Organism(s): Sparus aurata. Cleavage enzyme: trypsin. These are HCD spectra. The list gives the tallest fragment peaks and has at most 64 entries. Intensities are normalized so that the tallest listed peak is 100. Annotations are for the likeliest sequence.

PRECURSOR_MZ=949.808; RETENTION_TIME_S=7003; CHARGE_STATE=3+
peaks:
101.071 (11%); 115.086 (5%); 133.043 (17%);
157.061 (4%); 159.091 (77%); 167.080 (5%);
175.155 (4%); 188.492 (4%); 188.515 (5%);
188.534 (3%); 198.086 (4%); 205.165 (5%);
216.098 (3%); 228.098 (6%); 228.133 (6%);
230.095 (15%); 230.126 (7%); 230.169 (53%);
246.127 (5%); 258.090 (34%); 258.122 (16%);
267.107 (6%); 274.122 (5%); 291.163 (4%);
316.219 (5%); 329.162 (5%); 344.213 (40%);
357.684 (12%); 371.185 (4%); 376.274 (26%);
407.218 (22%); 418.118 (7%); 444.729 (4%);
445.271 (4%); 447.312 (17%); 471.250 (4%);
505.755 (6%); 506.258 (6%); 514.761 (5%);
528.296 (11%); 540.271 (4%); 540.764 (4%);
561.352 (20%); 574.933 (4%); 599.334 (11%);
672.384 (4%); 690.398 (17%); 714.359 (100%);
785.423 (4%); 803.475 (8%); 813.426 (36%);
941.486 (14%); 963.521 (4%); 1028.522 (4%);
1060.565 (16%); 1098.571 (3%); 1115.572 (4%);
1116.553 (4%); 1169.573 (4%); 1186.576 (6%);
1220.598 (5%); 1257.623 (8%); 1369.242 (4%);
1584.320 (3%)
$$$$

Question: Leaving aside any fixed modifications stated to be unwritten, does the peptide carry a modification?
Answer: Yes, this peptide carries a TMT 6/10/11-plex tag on the N-terminus, carbamidomethylation on C15, carbamidomethylation on C17 and a TMT 6/10/11-plex tag on K22.

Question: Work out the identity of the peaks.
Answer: 101.07 = Imm-Q | 133.04 = Imm-C(cam) | 159.09 = Imm-W | 198.09 = int. QS-18 | 216.10 = int. QS | 228.13 = int. VQ | 230.10 = int. C(+57.02)P-28 | 230.13 = int. AW-28 | 230.17 = intact tag | 246.13 = int. LC(+57.02)-28 | 258.09 = int. C(+57.02)P | 258.12 = int. AW | 274.12 = int. LC(+57.02) | 316.22 = a1 | 329.16 = int. AAW | 344.21 = b1 | 376.27 = y1 | 418.12 = int. C(+57.02)PC(+57.02) | 447.31 = y2 | 528.30 = b3 | 561.35 = y3 | 599.33 = b4 | 672.38 = y4-18 | 690.40 = y4 | 714.36 = b5 | 785.42 = a6 | 803.48 = y5 | 813.43 = b6 | 941.49 = b7 | 963.52 = y6 | 1028.52 = b8 | 1060.57 = y7 | 1169.57 = b10-17 | 1186.58 = b10 | 1220.60 = y8 | 1257.62 = b11

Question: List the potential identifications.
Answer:
1. (+229.16)-NPSADVQSSAAWALC(+57.02)PC(+57.02)IENAK(+229.16): very high, 99%

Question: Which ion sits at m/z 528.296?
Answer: Ion: b3. m/z: 528.296. Corresponds to the first 3 residues (NPS), charge 1+.

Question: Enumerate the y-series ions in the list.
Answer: y1, y2, y3, y4, y5, y6, y7 and y8.